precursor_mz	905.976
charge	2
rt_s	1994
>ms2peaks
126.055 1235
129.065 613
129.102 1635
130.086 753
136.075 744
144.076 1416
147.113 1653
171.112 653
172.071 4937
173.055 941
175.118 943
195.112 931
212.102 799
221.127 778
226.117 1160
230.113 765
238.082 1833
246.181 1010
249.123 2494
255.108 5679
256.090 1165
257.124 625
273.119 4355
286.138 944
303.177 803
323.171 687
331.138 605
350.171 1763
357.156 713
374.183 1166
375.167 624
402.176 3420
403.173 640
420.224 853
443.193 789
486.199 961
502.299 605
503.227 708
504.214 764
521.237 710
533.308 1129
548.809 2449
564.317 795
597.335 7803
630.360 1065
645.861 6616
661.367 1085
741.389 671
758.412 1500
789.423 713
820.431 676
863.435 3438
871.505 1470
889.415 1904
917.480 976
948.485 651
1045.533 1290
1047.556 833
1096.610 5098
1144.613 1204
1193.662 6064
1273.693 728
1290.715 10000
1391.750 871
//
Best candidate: (+43.01)-QTFTPPPQLQQQQVK - secure
Monoisotopic mass: 1809.9373 Da
Share of listed intensity explained: 75%
Backbone bonds with an ion: 12 of 14
Protein match: Small proline-rich protein 3 (SPRR3, Q9UBC9)
Residues: 8-22
Order not fixed by the main ion series: P7-Q8
Peak annotations: {"1290.715": "y11", "597.335": "y10^2", "645.861": "y11^2", "1193.662": "y10", "255.108": "b2-H2O", "1096.610": "y9", "172.071": "b1", "273.119": "b2", "402.176": "b3-H2O", "249.123": "internal-TF", "548.809": "y9^2", "350.171": "internal-TFT", "147.113": "y1", "129.102": "y1-H2O", "758.412": "y6", "871.505": "y7", "144.076": "a1", "256.090": "b2-NH3", "226.117": "internal-PQ", "533.308": "internal-PPPQL", "661.367": "internal-PPPQLQ", "630.360": "y5", "246.181": "y2", "195.112": "internal-PP", "1391.750": "y12", "420.224": "internal-PPPQ", "564.317": "internal-PPQLQ", "221.127": "internal-TF-CO", "130.086": "y1-NH3", "1273.693": "y11-NH3", "521.237": "b4", "503.227": "b4-H2O", "323.171": "internal-PPQ", "741.389": "y6-NH3", "257.124": "internal-QQ", "502.299": "y4"}

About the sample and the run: The analysed material came from Homo sapiens. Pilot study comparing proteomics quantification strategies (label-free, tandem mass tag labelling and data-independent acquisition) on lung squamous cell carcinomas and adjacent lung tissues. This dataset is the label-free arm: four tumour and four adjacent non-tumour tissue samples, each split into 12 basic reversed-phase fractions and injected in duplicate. Sample details: material: lung tissue; clinical group: lung squamous cell carcinoma tumor; method: label-free LC-MS/MS, Q Exactive, basic reversed-phase fractionation; fraction: bRPLC fraction 04. Digestion was done with trypsin. MS/MS fragmentation: HCD.